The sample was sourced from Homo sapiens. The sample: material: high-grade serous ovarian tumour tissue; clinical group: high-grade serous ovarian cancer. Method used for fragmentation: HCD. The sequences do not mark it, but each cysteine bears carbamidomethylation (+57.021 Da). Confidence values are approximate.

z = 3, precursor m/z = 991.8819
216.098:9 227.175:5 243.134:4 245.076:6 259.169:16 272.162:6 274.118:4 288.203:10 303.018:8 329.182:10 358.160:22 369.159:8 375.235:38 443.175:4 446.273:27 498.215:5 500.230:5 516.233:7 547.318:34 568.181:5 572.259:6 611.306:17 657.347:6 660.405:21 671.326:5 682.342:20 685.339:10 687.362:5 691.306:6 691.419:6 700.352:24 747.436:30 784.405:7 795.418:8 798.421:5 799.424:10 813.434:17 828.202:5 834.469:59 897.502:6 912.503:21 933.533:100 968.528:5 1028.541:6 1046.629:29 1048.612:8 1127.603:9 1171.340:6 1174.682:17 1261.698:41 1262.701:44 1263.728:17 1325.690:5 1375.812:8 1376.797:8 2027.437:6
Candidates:
1) (+43.01)-DIERPTYTNLNRLIGQIVSSITASLR (0.90)
Precursor error: +6.6 ppm; Cleavages seen: 10 of 25; Order not shown by the fragments: D1-G15, L25-R26
Ion assignments:
216.10  internal-TN
227.18  internal-LI
243.13  internal-IE
272.16  internal-ASL
288.20  y2
329.18  internal-TNL
375.24  y3
446.27  y4
547.32  y5
660.41  y6
747.44  y7
834.47  y8
933.53  y9
1046.63  y10
1174.68  y11